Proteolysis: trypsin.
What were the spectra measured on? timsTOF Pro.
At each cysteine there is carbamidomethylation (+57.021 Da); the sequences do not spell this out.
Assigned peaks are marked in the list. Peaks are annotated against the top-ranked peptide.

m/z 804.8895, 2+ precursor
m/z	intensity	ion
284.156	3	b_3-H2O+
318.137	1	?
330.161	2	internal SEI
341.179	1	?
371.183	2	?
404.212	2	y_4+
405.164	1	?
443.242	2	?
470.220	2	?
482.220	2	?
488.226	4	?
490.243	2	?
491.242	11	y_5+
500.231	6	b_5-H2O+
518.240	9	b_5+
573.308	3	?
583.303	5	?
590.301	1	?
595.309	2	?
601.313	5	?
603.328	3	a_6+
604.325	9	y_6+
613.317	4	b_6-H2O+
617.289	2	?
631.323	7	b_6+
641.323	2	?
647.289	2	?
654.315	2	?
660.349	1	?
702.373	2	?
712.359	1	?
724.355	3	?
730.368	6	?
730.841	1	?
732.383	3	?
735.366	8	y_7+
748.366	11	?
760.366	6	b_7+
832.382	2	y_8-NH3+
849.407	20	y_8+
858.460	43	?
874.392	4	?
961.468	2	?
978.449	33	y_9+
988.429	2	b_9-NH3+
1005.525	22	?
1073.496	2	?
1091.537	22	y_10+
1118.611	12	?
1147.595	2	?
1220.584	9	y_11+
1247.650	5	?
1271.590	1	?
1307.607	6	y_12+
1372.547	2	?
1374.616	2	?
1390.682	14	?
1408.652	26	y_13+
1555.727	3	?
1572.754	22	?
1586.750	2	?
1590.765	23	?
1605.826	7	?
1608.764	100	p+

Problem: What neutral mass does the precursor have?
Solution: It comes to 1607.764 Da, via (m/z − 1.00728) × 2.

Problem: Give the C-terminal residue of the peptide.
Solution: It is lysine (K).

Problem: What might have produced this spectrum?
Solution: LSTSEIENMISDAAK
Confidence in the match: 0.99

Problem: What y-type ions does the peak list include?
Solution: y4, y5, y6, y7, y8, y9, y10, y11, y12 and y13.

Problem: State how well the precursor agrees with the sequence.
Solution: By calculation the m/z is 804.8929, which means an error of -4.2 ppm.

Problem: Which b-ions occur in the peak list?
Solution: b5, b6 and b7.

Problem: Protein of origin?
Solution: non-chaperonin molecular chaperone ATPase (PDIGIT_LOCUS2044, A0A9W4U319), residues 515 to 529.